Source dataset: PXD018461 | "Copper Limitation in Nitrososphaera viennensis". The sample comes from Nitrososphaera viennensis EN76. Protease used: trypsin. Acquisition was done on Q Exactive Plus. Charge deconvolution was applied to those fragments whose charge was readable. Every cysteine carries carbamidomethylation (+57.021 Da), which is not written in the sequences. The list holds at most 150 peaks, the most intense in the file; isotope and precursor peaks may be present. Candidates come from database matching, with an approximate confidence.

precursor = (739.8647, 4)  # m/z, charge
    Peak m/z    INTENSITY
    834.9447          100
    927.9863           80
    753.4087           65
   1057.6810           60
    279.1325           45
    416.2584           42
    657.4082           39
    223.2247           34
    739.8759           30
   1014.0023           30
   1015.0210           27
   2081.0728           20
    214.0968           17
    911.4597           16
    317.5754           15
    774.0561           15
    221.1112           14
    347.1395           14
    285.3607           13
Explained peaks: 834.9447 y13^2, 927.9863 y14^2, 753.4087 y12^2, 416.2584 y3, 657.4082 y5, 1014.0023 y16^2
Proposed peptide: WWKENVSGDWYELRAESYQILQR
Posterior probability: 90%
PTMs: none | Chemical formula: C136H194N36O39 | Calculated monoisotopic mass: 2955.4304 Da | Precursor mass error: -0.2 ppm | Share of listed intensity explained: 53% | Bond coverage: 6 of 22 | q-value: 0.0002 | From protein: A-type ATP synthase subunit A (atpA, A0A060HN08) | Observed mass: 2955.430 Da | Order not shown by the fragments: W1-S7, G8-D9, E12-Y18, Q19-I20, L21-R23